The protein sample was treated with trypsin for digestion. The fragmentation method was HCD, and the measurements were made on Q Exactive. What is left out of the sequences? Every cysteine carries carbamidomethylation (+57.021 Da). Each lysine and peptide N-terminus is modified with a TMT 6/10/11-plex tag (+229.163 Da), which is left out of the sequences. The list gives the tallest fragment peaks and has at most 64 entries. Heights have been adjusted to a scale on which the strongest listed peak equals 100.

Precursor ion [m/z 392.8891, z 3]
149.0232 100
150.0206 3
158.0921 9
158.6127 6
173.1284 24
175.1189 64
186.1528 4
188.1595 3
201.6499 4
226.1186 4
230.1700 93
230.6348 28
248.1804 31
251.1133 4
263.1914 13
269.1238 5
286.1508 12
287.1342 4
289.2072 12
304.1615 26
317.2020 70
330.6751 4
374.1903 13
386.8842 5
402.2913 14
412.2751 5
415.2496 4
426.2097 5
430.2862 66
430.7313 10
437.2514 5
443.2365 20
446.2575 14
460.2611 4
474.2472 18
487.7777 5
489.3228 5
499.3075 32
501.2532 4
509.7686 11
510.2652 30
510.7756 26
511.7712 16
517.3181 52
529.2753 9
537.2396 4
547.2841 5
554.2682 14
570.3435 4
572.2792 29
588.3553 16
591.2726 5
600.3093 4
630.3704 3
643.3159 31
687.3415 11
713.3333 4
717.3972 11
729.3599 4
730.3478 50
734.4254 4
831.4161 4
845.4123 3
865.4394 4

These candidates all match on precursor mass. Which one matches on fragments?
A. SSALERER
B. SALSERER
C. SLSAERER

Option: C; peptide: SLSAERER.

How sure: 99%
Identified fragments:
* 230.1700 = whole tag
* 317.2020 = b1
* 430.2862 = b2
* 175.1189 = y1
* 517.3181 = b3
* 730.3478 = y6-NH3
* 499.3075 = b3-H2O
* 643.3159 = y5-NH3
* 572.2792 = y4-NH3
* 230.6348 = y3++
* 304.1615 = y2
* 443.2365 = y3-NH3
* 588.3553 = b4
* 402.2913 = a2
* 374.1903 = y6++
* 286.1508 = y2-H2O
* 289.2072 = a1
* 717.3972 = b5
* 430.7313 = y7++
* 158.0921 = y1-NH3
* 386.8842 = p-H2O+++
* 489.3228 = a3
* 412.2751 = b2-H2O
* 437.2514 = b6++
* 287.1342 = y2-NH3
* 729.3599 = y6-H2O
* 330.6751 = y5++
* 460.2611 = y3
* 570.3435 = b4-H2O